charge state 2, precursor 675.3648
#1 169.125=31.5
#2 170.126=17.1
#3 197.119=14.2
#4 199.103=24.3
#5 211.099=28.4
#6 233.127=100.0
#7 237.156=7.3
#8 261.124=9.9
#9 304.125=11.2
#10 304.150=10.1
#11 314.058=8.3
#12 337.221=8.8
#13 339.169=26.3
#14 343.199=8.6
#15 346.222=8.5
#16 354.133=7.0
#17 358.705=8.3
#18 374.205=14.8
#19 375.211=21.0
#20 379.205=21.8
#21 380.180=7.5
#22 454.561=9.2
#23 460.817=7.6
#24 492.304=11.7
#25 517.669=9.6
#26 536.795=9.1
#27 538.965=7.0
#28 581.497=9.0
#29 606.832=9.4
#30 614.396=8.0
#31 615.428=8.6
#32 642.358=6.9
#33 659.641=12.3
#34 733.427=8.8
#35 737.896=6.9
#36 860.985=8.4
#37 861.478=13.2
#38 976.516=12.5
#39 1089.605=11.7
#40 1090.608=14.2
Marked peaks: y3 = 379.205, y6 = 733.427, y7 = 861.478, y8 = 976.516, y9 = 1089.605, b2 = 261.124, b3 = 374.205, y6-NH3++ = 358.705, y9-NH3++ = 536.795, a2 = 233.127, y9 13C = 1090.608
Best candidate: M(+15.99)LLDQQLLFGR, very high
PTMs: oxidation on M1; Elemental formula: C60H100N16O17S; Calculated mass: 1348.7173 Da; Error: -1.7 ppm; Backbone bonds with an ion: 5 of 10; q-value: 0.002; Measured neutral mass: 1348.715 Da

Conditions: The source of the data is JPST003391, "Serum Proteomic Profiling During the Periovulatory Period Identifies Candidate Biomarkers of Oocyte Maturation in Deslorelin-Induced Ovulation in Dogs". Conditions of this sample: organism: Canis lupus familiaris; material: serum; health: anestrus female, estrus induced; treatment: deslorelin implant; dose: 4.7 mg subcutaneous; method: nanoLC-MS/MS, Q-TOF impact II, positive mode, label-free. Digestion: trypsin.